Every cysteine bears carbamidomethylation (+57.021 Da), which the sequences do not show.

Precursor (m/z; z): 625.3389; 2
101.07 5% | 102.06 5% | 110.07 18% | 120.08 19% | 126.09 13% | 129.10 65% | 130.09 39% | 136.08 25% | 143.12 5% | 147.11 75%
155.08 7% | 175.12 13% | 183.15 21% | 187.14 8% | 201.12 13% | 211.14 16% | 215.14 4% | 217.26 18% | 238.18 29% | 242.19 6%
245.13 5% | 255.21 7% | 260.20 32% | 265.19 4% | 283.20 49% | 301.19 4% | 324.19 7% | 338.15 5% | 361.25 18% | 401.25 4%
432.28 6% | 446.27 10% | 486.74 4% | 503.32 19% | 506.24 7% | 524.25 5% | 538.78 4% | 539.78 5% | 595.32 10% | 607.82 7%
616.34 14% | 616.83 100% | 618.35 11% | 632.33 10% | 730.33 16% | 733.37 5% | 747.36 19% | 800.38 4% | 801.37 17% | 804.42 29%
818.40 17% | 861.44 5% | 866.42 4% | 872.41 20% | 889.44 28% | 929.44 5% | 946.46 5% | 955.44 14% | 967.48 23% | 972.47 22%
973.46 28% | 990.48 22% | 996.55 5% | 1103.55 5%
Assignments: 120.08 immonium F, 129.10 y1-H2O, 130.09 y1-NH3, 147.11 y1, 242.19 y2-H2O, 260.20 y2, 432.28 b3, 446.27 y4, 486.74 b8-H2O 2+, 503.32 b4, 616.34 parent-H2O 2+, 616.83 parent-NH3 2+, 618.35 b5, 632.33 y5, 730.33 y6-NH3, 747.36 y6, 800.38 y7-H2O, 801.37 y7-NH3, 804.42 b6, 818.40 y7, 972.47 b8-H2O, 973.46 b8-NH3, 990.48 b8, 1103.55 b9
Likeliest peptide: KFRADWDAIK - very high
Modifications: none
Chemical formula: C58H88N16O15
Monoisotopic mass: 1248.6615 Da
Precursor mass error: +1.4 ppm
Share of listed intensity explained: 56%
Cleavages seen: 6 of 9
Neutral mass: 1248.663 Da

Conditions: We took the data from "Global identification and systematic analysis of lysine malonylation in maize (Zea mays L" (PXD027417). The sample was prepared from Zea mays. Conditions of this sample: strain: Qingnong-11; material: young leaves; time: four-leaf stage; setting: greenhouse, 25 °C; extract: anti-malonyllysine antibody enrichment of tryptic peptides. Enzymatic digestion was performed using trypsin. How were the spectra acquired? On Q Exactive Plus, using HCD.